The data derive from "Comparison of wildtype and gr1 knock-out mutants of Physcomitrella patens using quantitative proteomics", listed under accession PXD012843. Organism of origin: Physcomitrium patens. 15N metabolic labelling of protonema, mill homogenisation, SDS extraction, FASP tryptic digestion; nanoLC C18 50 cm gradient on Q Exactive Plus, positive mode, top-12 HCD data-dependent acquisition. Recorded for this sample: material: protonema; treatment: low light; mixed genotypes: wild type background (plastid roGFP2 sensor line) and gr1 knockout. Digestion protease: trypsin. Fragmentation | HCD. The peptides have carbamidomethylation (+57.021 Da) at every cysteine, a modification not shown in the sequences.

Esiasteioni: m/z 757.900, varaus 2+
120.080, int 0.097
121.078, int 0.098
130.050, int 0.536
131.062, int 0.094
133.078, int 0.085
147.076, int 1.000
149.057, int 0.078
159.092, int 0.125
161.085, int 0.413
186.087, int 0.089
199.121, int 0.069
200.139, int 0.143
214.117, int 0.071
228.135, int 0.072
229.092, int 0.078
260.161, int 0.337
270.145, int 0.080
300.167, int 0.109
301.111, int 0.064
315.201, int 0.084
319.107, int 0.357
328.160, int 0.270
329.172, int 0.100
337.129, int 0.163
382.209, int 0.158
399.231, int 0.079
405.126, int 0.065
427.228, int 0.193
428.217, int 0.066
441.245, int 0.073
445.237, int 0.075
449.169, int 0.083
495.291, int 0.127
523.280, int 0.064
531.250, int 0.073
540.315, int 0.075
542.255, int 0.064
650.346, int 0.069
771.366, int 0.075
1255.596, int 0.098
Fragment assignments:
147.076  y1
260.161  y2
445.237  y4
214.117  b3
328.160  b4
427.228  b5
540.315  b6
130.050  y1-NH3
428.217  y4-NH3
523.280  b6-NH3
300.167  a4
399.231  a5
186.087  int(AN)
200.139  int(NL-CO)
228.135  int(NL)
229.092  int(GGN)
Proposed peptide: VGGNVISSLGDAANLQ
Conf.: 0.90
Also possible: none
Chemical formula: C63H107N19O24
Calculated monoisotopic mass: 1513.7736 Da
Backbone bonds with an ion: 7 of 15
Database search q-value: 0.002
Protein: Inhibitor I9 domain-containing protein (LOC112275146, A0A2K1IN07)
Residues: 151-166
Species: Physcomitrium patens
Precursor neutral mass: 1513.785 Da